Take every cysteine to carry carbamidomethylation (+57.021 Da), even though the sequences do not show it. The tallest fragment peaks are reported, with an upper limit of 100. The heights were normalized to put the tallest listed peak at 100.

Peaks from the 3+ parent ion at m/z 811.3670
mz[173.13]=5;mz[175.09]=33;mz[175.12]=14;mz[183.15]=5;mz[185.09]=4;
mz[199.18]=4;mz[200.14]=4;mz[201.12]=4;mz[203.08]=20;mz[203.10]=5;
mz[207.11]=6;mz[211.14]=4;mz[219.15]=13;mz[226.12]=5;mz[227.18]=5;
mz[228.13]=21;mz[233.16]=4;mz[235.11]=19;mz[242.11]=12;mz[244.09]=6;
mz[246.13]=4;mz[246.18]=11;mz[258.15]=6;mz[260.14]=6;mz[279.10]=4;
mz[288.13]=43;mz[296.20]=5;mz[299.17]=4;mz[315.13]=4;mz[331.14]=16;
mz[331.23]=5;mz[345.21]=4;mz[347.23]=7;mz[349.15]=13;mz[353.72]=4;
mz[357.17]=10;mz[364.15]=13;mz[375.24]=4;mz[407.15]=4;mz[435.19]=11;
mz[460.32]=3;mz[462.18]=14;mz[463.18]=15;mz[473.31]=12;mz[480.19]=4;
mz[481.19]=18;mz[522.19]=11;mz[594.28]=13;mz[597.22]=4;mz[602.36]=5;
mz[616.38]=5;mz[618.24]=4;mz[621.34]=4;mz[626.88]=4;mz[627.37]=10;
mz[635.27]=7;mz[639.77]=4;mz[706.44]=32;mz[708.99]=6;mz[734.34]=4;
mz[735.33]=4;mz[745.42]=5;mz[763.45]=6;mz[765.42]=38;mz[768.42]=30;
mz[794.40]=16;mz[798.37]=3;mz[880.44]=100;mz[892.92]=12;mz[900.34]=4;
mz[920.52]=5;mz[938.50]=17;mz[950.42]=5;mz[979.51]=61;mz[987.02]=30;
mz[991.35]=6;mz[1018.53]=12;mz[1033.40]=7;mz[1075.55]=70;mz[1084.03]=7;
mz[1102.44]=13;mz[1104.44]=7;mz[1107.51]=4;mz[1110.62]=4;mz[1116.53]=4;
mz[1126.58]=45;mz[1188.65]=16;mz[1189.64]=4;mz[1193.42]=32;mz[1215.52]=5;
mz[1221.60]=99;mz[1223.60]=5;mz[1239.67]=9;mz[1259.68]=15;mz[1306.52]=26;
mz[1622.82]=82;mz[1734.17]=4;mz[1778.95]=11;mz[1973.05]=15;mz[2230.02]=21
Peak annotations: 246.18 is y2 +VK, 473.31 is y4 +NI, 602.36 is y5 +E, 765.42 is y6 +Y, 880.44 is y7 +D, 979.51 is y8 +V, 1126.58 is y9 +F, 1239.67 is y10 +I, 2230.02 is y18, 203.08 is b2 +AM, 1033.40 is b9, 1193.42 is b10 +C, 597.22 is b10(2+), 1306.52 is b11 +I, 175.09 is a2, 407.15 is internal YDQ, 522.19 is internal DYEN
Peptide call: AMYDQGHTECIFVDYENIVK
Match confidence: confident
Modified residues: only the fixed ones | Calculated monoisotopic mass: 2431.0824 Da | Precursor error: -1.3 ppm | Bonds covered: 10 of 19 | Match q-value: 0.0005 | From protein: Pyruvate kinase (NEMVEDRAFT_v1g157664, A7RER9) | Stretches of unproven order: A1-M2, Y3-E9, N17-I18, V19-K20

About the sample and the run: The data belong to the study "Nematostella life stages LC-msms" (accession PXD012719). The sample analysed here came from Nematostella vectensis. The enzyme used for digestion was trypsin. MS used: Q Exactive. Note that fragments of known charge are reported as if singly charged.